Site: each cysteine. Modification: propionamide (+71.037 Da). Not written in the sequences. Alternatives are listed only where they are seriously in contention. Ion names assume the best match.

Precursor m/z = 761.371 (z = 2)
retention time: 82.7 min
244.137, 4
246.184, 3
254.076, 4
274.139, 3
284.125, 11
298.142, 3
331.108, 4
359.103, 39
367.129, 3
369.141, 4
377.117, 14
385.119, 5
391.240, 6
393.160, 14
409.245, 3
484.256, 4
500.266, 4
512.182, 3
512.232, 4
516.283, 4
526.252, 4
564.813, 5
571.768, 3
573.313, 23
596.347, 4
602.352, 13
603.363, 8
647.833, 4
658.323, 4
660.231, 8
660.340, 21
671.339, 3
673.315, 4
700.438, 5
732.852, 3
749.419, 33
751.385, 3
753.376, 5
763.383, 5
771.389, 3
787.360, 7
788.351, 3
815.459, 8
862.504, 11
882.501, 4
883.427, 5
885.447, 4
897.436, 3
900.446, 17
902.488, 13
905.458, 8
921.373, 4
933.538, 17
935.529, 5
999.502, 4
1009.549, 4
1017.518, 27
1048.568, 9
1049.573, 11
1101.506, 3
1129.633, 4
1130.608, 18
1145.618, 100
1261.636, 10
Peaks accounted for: 246.184 (y(2)) | 284.125 (int. PDA) | 359.103 (b(3)-H2O) | 377.117 (b(3)) | 573.313 (y(10)^2) | 602.352 (y(5)) | 658.323 (int. PDALFN) | 660.231 (b(6)) | 660.340 (y(11)^2) | 749.419 (y(6)) | 862.504 (y(7)) | 933.538 (y(8)) | 1048.568 (y(9)) | 1049.573 (y(9) 13C) | 1145.618 (y(10))
Peptide call: DSCPDALFNELVK
Certainty: confident
Other possibilities: none in contention
Chemical formula: C66H104N16O23S
Explained intensity: 53%
Bonds covered: 8 of 12
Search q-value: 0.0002
Source protein: Syntaxin-binding protein 1 (STXBP1, P61764)
Protein positions: 108-120
Organism: Homo sapiens
Neutral mass: 1520.727 Da
Specificity: one end was not made by the enzyme
Order not fixed by the main ion series: D1-S2, N9-L11, V12-K13

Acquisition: Biological source: Homo sapiens. Experimental condition: material: cerebral cortex; clinical group: Alzheimer disease; extract: sarkosyl-insoluble fraction. Peptides were produced with trypsin as the protease. The experiment used timsTOF Pro as its mass spectrometer.